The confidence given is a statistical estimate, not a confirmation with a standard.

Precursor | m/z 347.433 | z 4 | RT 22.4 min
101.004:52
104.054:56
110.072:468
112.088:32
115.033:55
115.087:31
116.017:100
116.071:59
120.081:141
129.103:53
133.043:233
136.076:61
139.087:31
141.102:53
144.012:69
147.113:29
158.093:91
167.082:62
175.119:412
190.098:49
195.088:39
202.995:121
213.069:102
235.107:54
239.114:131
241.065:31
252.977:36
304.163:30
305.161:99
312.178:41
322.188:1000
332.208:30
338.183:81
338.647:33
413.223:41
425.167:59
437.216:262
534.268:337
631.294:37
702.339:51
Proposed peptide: THVLHPASMTHR [99%]
Elemental formula: C59H95N21O16S | Calculated monoisotopic mass: 1385.6986 Da | Bonds covered: 7 of 11 | From protein: Cys/Met metabolism PLP-dependent enzyme (Modular protein) (FUT82_05550, A0A0B7GZS7) | Location: 375-386
Assignments:
mz,ion
110.072,immonium H
175.119,y1
239.114,b2
158.093,y1-NH3
338.183,b3
104.054,immonium M
702.339,y6
413.223,y3
312.178,y2
631.294,y5
112.088,immonium R-NH3

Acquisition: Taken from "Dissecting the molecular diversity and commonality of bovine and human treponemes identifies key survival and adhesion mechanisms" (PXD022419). The sample: material: cell pellet. Digestion enzyme: trypsin. Instrument used: Q Exactive.